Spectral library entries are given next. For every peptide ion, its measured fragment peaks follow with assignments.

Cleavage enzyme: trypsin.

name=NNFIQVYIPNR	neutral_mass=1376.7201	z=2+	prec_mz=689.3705
m/z	Abundance	assignment
1287.612	925
1269.607	1909
1252.602	2437
1241.603	300
1224.603	740
1195.604	506
1177.589	565
1160.593	443
1149.653	912	y9
1149.603	365
1147.485	696
1132.598	407
1119.486	1232
1048.412	557
1020.421	274
1002.573	2437	y8
935.319	309
889.488	4006	y7
872.466	515	y7-NH3
761.430	1860	y6
662.361	2061	y5
618.331	913
499.302	511	y4
489.243	274	b4
461.288	2123
439.292	2832
433.294	397
386.216	1637	y3
376.161	2208	b3
369.188	513	y3-NH3
359.136	462	b3-NH3
342.181	363
251.150	3708
229.140	10000
223.155	1615
212.071	619
174.158	1340
129.102	1764
120.080	886	Imm-F
110.071	905
END
Estimated probability: 0.99

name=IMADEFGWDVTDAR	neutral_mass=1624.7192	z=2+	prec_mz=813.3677
m/z	Abundance	assignment
1624.948	10000
1512.683	573
1381.603	5620	y12
1310.569	2786	y11
1195.541	2483	y10
1177.529	601	y10-H2O
1066.495	5005	y9
1045.565	670
932.477	579
928.547	2246
919.427	7368	y8
862.406	2080	y7
795.381	659
767.363	613
743.395	1981
721.322	754
713.316	833
706.299	609
703.312	721
693.353	844
685.320	609
676.325	2834	y6
667.310	751
657.310	828
647.320	618
639.313	595
629.312	656
561.300	2284	y5
462.226	897	y4
318.111	917	MAD internal
316.131	1294
246.157	3472	y2
245.122	3057
217.137	4976	a2
187.076	644
175.110	912
174.157	2036
169.133	3452
129.102	2795
120.080	649	Imm-F
END
Estimated probability: 0.99

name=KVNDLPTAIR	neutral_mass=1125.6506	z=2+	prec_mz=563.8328
m/z	Abundance	assignment
1126.671	5430
1109.633	1175
1107.541	608
998.564	5386	y9
939.455	734
899.496	10000	y8
882.477	617	y8-NH3
785.455	1755	y7
776.393	506
705.353	465
670.426	5122	y6
647.273	587
570.325	584	b5
557.342	5796	y5
545.254	757
542.309	485
540.305	619
533.231	419
457.243	537	b4
440.213	483	b4-NH3
411.236	452
350.120	686
343.169	478
285.200	522
262.152	471
244.133	615
232.141	627
228.165	660
219.134	1831
187.105	701
183.148	1583
175.119	1698	y1
171.084	694
159.103	1007
147.104	1036
136.076	1993
129.101	9204
127.084	767
120.080	1793
102.057	875
END
Estimated probability: 0.99